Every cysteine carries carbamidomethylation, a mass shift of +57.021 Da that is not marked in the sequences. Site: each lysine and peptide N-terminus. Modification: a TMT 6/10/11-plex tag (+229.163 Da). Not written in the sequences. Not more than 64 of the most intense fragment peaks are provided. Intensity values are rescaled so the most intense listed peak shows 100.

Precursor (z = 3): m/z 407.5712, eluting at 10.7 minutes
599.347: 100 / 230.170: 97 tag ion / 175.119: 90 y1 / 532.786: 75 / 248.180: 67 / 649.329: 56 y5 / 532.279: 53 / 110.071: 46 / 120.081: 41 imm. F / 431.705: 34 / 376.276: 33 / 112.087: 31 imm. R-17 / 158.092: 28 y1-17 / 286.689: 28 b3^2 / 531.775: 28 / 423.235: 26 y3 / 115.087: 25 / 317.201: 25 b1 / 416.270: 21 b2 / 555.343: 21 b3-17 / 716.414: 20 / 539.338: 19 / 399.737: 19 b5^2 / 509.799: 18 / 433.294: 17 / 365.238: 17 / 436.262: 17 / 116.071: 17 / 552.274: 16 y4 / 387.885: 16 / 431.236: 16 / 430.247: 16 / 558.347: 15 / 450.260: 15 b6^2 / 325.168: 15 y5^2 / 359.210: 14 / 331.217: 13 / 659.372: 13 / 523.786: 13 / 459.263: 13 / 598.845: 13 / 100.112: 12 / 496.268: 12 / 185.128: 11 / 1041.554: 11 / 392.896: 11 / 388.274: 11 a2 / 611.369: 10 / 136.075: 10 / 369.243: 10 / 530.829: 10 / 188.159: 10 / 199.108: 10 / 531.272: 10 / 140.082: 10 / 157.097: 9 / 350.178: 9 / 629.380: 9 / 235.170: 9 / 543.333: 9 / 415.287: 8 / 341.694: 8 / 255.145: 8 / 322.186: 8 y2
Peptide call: SVRPETFR
Match probability: 99%
Could also be: n/a
Modifications: only the fixed ones
Molecular formula: C51[13C]4H90N15[15N]O15
Precursor error: +3.4 ppm
Intensity explained: 37%
Bond coverage: 7 of 7
Peptide ends: one end was not made by the enzyme
Residues whose order the peaks leave open: none

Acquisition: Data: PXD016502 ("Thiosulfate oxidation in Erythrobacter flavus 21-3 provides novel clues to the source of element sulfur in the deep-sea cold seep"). The sample originates from Qipengyuania flava. The study asks how the cold-seep bacterium Erythrobacter flavus 21-3, which lacks the Sox complex, oxidises thiosulfate and makes zero-valent sulfur. TMT proteomics compared cells grown in 2216E medium with or without 40 mM thiosulfate, harvested at 18 h and 36 h, in three biological replicates. Candidate genes were then tested with knockout mutants. The sample: strain: 21-3; genome: CP032228; material: cells; genotype: wild type; medium: 2216E marine broth in artificial seawater. Digestion of the proteins employed trypsin. The instrument was Q Exactive Plus, and the fragmentation method was HCD.